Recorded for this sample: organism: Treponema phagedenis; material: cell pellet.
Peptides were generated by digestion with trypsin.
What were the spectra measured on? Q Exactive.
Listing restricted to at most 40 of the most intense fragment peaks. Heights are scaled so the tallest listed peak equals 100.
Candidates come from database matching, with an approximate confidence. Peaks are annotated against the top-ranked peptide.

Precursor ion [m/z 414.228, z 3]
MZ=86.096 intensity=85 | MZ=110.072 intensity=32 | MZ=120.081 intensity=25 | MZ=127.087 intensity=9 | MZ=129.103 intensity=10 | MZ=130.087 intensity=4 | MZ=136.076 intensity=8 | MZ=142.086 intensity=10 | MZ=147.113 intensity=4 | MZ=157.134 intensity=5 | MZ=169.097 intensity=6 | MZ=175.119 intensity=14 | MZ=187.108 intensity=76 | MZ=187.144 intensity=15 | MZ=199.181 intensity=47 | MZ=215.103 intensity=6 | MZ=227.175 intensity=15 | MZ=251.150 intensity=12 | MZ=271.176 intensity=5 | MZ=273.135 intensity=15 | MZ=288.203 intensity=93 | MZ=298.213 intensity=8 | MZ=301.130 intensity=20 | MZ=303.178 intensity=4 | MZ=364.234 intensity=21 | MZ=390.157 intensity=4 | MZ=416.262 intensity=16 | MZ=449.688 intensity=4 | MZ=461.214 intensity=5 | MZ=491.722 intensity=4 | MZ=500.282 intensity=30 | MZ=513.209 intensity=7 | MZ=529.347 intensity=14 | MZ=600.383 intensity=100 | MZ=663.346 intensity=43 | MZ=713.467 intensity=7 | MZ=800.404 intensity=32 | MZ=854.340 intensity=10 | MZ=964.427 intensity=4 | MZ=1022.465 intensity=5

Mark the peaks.
y1 +R at 175.12, y2 +I at 288.20, y4 +PD at 500.28, y5 +Y at 663.35, y6 +H at 800.40, b2 +DV at 215.10, y2-NH3 at 271.18, a2 at 187.11, internal-LH at 251.15, internal-HY-CO at 273.14, internal-HY at 301.13, internal-LLH at 364.23, internal-HYPD at 513.21, immonium L/I at 86.10, immonium H at 110.07, immonium Y at 136.08

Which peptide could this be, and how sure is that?
DVLLHYPDIR
Match confidence: 99%
Probable co-eluting peptide: LIALLAGR, 2+, precursor 413.78. Ions: b2 at 227.18, b3 at 298.21, y3 at 303.18, y4 at 416.26, y5 at 529.35, y6 at 600.38, y7 at 713.47